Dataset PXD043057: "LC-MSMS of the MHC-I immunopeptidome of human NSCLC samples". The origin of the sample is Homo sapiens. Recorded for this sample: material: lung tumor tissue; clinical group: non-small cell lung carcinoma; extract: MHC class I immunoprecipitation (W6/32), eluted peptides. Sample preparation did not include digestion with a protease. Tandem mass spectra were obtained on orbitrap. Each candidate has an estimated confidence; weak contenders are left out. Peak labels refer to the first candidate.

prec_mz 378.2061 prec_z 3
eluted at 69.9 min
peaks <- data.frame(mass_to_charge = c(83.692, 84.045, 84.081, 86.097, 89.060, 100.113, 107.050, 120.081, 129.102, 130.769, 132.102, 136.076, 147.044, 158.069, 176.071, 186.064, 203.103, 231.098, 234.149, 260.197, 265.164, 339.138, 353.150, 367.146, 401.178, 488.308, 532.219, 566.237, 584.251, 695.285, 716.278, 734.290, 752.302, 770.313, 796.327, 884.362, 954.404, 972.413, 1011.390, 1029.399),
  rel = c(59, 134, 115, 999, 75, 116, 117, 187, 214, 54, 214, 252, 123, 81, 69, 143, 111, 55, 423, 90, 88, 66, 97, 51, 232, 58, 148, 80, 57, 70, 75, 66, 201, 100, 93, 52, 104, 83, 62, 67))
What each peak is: 132.102 y1 +L; 260.197 y2 +K; 488.308 y4 +DI; 401.178 b3 +RED; 532.219 b4 +M; 84.045 immonium E-H2O; 84.081 immonium K-NH3; 86.097 immonium L/I
ID: REDMIDIKL
Confidence in the match: 99%
Close rivals: -
Elemental formula: C48H85N13O16S
Share of listed intensity explained: 36%
Cleavages seen: 5 of 8
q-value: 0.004
Protein match: Ras-related protein Rab-6A (RAB6A, P20340)
Protein positions: 185-193
Organism: Homo sapiens
Stretches of unproven order: R1-D3, D6-I7